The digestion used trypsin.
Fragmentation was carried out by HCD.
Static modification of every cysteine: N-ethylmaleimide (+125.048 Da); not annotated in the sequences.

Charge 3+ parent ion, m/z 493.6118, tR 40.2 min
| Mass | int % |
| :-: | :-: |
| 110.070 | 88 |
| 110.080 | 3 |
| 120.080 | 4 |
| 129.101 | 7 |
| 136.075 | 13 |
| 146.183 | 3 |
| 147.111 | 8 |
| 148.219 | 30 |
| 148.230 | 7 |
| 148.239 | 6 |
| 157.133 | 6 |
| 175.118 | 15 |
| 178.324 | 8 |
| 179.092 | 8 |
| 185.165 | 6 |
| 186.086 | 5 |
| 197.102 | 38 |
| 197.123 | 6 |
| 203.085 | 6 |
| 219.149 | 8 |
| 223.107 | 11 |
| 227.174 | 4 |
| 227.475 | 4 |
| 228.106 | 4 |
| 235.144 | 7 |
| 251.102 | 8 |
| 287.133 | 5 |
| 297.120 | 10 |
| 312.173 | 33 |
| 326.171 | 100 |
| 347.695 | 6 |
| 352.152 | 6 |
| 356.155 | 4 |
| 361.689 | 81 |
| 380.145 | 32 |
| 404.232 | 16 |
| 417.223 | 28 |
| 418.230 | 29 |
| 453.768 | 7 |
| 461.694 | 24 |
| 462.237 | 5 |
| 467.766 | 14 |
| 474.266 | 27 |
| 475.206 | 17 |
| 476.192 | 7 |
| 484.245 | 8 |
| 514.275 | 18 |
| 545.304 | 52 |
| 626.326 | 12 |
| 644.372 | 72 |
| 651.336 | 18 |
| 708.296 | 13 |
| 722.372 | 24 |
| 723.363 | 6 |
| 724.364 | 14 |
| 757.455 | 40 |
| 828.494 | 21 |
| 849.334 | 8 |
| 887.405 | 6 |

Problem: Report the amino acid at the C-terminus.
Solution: Arginine, written R.

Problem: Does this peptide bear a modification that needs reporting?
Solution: No modifications to list.

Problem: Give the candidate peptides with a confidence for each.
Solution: RPYPHAIVAGIER
ID confidence: 0.99

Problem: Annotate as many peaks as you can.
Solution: 175.12: y1 +R; 474.27: y4 +GIE; 545.30: y5 +A; 644.37: y6 +V; 757.46: y7 +I; 828.49: y8 +A; 417.22: b3 +RPY; 514.28: b4 +P; 651.34: b5 +H; 326.17: b5 2+; 722.37: b6 +A; 361.69: b6 2+; 418.23: b7 2+ +I; 467.77: b8 2+ +V; 287.13: y2-NH3; 110.07: immonium H; 136.08: immonium Y